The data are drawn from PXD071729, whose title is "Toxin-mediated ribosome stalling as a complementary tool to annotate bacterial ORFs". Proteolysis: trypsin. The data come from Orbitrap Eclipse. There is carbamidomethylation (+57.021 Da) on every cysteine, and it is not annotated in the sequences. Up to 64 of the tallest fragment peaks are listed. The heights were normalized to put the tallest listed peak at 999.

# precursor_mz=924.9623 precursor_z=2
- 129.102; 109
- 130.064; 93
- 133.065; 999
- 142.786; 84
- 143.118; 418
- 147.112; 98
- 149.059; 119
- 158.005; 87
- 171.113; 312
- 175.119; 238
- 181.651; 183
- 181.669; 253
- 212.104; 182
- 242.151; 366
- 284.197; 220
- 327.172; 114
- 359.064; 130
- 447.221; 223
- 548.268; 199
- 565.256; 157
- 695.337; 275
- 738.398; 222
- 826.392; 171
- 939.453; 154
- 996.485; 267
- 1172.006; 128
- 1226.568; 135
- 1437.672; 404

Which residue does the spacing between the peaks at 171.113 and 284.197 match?
Observed 113.084, residue mass 113.084, matched to leucine or isoleucine (L/I).

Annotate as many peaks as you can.
129.102 y1-H2O; 143.118 a2; 147.112 y1; 171.113 b2; 212.104 int. PN; 242.151 int. IQ; 284.197 b3; 447.221 y4; 548.268 y5; 695.337 y6; 996.485 y9; 1226.568 y11; 1437.672 y13

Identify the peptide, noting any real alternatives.
AVIQPNTEGLMFTGNEK
Match probability: 99%